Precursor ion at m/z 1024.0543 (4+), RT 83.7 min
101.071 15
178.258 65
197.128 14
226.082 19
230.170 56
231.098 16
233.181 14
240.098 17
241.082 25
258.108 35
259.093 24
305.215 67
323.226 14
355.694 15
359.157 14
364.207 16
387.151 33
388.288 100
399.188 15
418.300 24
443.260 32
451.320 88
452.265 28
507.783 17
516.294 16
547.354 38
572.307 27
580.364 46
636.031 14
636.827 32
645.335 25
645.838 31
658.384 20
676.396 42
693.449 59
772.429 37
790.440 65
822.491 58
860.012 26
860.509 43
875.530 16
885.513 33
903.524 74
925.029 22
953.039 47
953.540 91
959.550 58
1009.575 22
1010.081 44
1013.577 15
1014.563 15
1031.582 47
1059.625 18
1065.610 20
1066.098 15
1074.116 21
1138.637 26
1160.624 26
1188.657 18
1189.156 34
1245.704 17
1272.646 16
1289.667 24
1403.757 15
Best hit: ENK(+304.21)NLQEEISDLTEQLGEGGK(+304.21)NVHELEK(+304.21) [99%]
PTMs: a TMTpro tag on K3, a TMTpro tag on K21 and a TMTpro tag on K28
Calculated mass: 4092.1797 Da
Mass error: +2.1 ppm
Explained intensity: 76%
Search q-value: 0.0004
Protein: Myosin-6 (Myh6, Q02566)
Location: 1503-1530
Neutral mass: 4092.188 Da
Ions assigned:
Imm-Q 101.071
b2-H2O 226.082
TE internal 231.098
QE-H2O internal 240.098
EE-H2O internal 241.082
QE internal 258.108
EE internal 259.093
tag ion 305.215
TEQ internal 359.157
QEE internal 387.151
b5-H2O++ 443.260
y1 451.320
b5++ 452.265
b6-NH3++ 507.783
b6++ 516.294
NK(+304.21) internal 547.354
b7-NH3++ 572.307
y2 580.364
b8-NH3++ 636.827
b8++ 645.335
b8++ 13C 645.838
b3-H2O 658.384
b3 676.396
y3 693.449
b4-H2O 772.429
b4 790.440
y4 822.491
y10++ 860.012
y10++ 13C 860.509
a5 875.530
b5-H2O 885.513
b5 903.524
y12++ 953.039
y12++ 13C 953.540
y5 959.550
y13++ 1009.575
y13++ 13C 1010.081
b6-H2O 1013.577
b6-NH3 1014.563
b6 1031.582
b7 1160.624
y16++ 1188.657
y16++ 13C 1189.156
b8-NH3 1272.646
b8 1289.667

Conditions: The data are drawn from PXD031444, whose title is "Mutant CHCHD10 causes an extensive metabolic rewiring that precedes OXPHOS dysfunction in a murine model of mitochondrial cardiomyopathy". The sample was prepared from Mus musculus. Recorded for this sample: material: heart. Proteins were subjected to digestion with trypsin. Instrument: Orbitrap Fusion Lumos, HCD.